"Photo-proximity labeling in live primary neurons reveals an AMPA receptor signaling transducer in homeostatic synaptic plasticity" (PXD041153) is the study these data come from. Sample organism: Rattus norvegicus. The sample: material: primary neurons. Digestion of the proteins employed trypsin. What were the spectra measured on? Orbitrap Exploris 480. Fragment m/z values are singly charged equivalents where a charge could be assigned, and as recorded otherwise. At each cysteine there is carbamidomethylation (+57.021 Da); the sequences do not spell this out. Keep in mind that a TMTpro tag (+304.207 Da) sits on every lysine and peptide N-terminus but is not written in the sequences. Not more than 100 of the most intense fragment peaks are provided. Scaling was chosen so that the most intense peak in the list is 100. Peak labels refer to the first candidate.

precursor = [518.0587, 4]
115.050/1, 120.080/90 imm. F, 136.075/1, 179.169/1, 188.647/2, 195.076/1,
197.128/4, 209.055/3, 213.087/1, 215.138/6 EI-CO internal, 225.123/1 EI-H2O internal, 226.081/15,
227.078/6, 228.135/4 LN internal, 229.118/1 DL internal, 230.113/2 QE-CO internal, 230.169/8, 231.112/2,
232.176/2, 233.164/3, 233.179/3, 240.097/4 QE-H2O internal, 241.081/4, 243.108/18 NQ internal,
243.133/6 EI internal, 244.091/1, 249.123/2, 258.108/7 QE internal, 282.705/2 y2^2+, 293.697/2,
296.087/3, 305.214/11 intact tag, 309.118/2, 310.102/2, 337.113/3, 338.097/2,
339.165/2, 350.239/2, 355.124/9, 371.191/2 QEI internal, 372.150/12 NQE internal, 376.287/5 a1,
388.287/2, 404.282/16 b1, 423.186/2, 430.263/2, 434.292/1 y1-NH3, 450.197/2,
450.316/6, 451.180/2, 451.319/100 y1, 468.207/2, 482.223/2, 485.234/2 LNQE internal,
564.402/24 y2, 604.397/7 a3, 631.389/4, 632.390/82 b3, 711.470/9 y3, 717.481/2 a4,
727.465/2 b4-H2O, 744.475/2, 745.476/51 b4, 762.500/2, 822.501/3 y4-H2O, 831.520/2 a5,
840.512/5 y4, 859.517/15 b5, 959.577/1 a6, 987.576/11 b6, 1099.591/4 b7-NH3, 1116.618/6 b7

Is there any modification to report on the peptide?
Modifications to report: none.

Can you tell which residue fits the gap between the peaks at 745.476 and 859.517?
The gap is 114.041, which matches asparagine (N), residue mass 114.043.

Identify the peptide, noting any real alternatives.
VDLLNQEIEFLK
Confidence: 0.99
Competing matches: none found

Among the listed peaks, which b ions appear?
b1, b3, b4, b5, b6 and b7.